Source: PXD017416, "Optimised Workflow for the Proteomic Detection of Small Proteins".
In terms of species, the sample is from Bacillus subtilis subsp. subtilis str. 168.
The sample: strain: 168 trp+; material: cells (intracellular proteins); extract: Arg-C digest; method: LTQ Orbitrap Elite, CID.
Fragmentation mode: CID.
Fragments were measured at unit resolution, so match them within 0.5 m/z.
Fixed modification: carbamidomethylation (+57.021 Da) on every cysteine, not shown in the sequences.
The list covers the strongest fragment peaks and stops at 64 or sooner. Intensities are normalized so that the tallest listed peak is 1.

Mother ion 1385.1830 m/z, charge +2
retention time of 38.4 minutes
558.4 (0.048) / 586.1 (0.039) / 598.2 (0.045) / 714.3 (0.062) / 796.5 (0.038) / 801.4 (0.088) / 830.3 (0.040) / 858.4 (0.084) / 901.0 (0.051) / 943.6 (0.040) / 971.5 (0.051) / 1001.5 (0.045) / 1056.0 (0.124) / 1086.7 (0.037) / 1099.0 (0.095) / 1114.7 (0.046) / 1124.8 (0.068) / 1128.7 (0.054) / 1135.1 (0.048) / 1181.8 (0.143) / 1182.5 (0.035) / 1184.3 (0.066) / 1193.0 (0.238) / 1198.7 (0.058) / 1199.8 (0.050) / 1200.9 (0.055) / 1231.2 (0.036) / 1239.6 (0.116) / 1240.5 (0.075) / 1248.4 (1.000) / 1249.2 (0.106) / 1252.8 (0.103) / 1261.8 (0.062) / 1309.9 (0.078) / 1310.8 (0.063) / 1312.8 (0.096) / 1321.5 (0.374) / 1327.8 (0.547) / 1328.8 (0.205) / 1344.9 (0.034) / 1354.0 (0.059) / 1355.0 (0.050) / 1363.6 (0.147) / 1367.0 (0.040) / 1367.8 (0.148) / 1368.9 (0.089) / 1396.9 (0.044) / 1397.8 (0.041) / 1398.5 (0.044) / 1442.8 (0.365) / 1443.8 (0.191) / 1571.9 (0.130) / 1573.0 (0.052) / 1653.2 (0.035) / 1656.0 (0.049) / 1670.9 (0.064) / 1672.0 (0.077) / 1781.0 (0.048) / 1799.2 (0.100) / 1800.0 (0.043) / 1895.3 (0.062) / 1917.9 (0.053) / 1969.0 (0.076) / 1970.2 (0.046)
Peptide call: TFHPDMEIKVEDNVLTVARPSDQK (confident)
PTMs: none
Error: -10.4 ppm
Cleavages seen: 12 of 23
Protein match: Large ribosomal subunit protein uL6 (rplF, P46898)
Residues: 37-60
Assignments:
- 801.4: y7
- 858.4: b7
- 943.6: a8
- 971.5: b8
- 1001.5: y9
- 1086.7: y19++
- 1114.7: y10
- 1181.8: b10-NH3 or b21-H2O++
- 1193.0: y21++
- 1198.7: b10
- 1199.8: b10 isotope
- 1248.4: b22++
- 1327.8: y12
- 1328.8: y12 isotope
- 1442.8: y13
- 1443.8: y13 isotope
- 1571.9: y14
- 1573.0: y14 isotope
- 1656.0: b14
- 1670.9: y15
- 1672.0: y15 isotope
- 1781.0: y16-H2O
- 1799.2: y16
- 1969.0: b17
- 1970.2: b17 isotope